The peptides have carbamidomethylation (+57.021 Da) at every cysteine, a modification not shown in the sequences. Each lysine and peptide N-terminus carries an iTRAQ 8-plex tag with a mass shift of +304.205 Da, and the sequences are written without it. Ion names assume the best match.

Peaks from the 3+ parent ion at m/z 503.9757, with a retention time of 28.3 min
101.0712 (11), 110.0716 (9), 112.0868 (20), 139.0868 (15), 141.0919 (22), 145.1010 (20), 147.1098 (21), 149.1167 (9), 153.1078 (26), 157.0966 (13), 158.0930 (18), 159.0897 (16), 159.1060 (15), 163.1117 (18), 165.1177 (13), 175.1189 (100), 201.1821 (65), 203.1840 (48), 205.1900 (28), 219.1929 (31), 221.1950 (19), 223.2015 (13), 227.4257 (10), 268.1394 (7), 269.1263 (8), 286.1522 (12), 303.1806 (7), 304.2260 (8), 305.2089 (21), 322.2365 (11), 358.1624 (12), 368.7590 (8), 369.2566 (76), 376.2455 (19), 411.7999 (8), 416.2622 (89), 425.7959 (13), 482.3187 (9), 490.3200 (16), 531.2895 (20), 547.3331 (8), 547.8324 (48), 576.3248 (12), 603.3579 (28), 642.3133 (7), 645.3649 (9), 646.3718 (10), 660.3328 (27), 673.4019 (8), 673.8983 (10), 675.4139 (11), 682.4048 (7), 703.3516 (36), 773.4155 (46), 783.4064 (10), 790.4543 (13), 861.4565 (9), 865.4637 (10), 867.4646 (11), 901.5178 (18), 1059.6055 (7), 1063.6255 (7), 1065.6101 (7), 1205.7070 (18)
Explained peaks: 175.1189 y1, 416.2622 y3, 369.2566 b1²⁺, 547.8324 b4²⁺, 773.4155 y6, 660.3328 y5, 531.2895 y4, 112.0868 imm. R-NH3, 158.0930 y1-NH3, 490.3200 b3²⁺, 425.7959 b2²⁺, 286.1522 y2-NH3, 358.1624 internal IED, 101.0712 imm. Q, 642.3133 y5-H2O, 303.1806 y2
Candidate: KIEDLQR
Posterior probability: 99%
Molecular formula: C52[13C]14H116N18[15N]2O19
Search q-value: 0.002
Observed mass: 1508.905 Da
Residues whose order the peaks leave open: none

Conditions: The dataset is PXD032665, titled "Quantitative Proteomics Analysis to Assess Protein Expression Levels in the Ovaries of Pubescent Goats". The sample was taken from Capra hircus. Protease: trypsin. Measured on Q Exactive HF.